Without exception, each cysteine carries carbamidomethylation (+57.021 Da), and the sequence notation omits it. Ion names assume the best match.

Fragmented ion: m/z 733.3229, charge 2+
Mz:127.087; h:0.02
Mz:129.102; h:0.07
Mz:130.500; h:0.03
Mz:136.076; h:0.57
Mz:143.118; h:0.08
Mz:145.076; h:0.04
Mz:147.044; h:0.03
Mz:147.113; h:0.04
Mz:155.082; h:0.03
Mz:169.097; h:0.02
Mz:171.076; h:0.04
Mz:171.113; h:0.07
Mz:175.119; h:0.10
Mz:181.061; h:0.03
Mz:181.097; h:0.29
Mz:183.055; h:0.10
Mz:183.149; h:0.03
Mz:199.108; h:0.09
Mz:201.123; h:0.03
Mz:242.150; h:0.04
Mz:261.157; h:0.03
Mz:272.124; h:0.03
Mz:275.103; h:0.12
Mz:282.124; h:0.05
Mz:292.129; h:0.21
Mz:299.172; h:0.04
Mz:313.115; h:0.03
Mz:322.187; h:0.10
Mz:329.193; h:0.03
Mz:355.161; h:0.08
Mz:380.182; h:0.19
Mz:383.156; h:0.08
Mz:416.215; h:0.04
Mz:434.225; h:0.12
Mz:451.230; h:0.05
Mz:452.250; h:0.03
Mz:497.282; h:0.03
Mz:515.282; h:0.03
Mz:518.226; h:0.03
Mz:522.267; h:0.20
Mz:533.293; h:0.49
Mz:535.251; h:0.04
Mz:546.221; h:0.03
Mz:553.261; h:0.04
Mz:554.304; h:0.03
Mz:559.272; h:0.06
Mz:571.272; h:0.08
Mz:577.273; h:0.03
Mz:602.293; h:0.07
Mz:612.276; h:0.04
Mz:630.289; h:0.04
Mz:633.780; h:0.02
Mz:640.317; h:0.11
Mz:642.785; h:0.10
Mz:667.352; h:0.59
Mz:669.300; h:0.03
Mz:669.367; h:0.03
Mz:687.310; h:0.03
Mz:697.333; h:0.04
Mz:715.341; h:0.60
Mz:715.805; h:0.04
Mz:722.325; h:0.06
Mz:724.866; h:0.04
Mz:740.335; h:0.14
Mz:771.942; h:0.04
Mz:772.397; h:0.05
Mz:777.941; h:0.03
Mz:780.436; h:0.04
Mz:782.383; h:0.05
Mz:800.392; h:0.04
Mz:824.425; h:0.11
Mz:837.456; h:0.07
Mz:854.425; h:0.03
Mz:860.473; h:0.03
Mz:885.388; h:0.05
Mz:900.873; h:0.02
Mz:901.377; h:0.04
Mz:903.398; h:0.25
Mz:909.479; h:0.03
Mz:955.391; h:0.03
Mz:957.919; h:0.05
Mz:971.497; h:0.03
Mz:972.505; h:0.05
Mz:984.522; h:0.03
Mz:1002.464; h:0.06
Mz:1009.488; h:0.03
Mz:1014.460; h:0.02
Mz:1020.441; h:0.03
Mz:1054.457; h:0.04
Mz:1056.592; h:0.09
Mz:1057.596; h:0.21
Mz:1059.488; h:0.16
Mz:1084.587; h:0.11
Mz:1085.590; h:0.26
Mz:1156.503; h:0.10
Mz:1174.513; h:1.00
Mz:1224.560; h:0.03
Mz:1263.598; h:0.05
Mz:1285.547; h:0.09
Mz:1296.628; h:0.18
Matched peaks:
  175.119 y1+ +R
  322.187 y2+ +F
  451.230 y3+ +E
  522.267 y4+ +A
  740.335 y5+ +W(diox)
  903.398 y6+ +Y
  1002.464 y7+ +V
  1059.488 y8+ +G
  1174.513 y9+ +D
  292.129 b2+ +YQ
  722.325 y5-H2O+
  885.388 y6-H2O+
  1156.503 y9-H2O+
  1285.547 y10-NH3+
  642.785 y10-H2O++
  275.103 b2-NH3+
  546.221 b5-NH3+
  272.124 internal DGV
  136.076 imm Y
Top candidate: YQDGVYW(diox)AEFR
ID confidence: 0.90
Other contenders: none found
Modified residues: dioxidation on W7
Calculated mass: 1464.6310 Da
Bond coverage: 9 of 10
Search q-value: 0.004
Stretches of unproven order: Y1-Q2

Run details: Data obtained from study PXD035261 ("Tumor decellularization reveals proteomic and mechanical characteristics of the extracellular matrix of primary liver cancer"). The specimen is from Homo sapiens. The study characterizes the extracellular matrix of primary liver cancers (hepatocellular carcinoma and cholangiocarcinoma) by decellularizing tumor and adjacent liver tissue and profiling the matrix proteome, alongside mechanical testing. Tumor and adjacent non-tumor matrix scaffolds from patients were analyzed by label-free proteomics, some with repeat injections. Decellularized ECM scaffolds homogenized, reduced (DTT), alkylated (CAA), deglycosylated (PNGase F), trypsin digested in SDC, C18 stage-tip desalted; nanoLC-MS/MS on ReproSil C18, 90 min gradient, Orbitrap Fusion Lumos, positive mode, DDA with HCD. Proteolytic enzyme: trypsin. Instrument and fragmentation method: Orbitrap Fusion Lumos, HCD.